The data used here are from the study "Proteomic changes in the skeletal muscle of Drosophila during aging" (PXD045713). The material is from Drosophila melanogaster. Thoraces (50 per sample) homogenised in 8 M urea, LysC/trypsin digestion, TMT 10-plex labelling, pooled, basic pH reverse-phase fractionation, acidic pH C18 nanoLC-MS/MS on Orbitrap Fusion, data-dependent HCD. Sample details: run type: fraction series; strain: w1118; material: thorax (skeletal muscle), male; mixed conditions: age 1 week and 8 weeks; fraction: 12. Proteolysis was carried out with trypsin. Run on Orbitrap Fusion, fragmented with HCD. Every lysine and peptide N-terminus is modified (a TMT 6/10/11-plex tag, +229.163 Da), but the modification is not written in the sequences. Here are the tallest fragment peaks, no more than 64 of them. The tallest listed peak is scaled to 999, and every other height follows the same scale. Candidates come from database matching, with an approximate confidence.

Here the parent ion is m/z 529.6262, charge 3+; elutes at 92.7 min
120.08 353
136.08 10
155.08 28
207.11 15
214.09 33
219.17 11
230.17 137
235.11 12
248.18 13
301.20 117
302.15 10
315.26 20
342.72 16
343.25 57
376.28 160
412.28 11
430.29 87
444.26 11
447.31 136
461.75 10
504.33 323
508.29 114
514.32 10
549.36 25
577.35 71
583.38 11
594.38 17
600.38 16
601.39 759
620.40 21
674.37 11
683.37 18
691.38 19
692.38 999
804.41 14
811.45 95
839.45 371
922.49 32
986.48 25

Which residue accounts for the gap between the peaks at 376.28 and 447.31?
The gap equals 71.03 and corresponds to alanine (A), which has a residue mass of 71.04.

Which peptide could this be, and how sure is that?
LSFDFM(ox)PGAK (firm)

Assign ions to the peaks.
{"Imm-F": 120.08, "internal-PG": 155.08, "internal-SF-CO": 207.11, "tag ion": 230.17, "internal-SF": 235.11, "y4++": 301.20, "a1": 315.26, "b1": 343.25, "y1": 376.28, "b2-H2O": 412.28, "b2": 430.29, "y2": 447.31, "y3": 504.33, "p-CH4SO+++": 508.29, "a3": 549.36, "b3": 577.35, "y4-H2O": 583.38, "y4": 601.39, "b4-H2O": 674.37, "b4": 692.38, "a5": 811.45, "b5": 839.45, "b6-CH4SO": 922.49, "b6": 986.48}

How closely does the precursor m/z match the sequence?
Using the theoretical m/z of 529.6266, one obtains an error of -0.8 ppm.

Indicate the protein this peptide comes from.
Protein mesh (mesh, Q0KHY3), residues 1133 to 1142.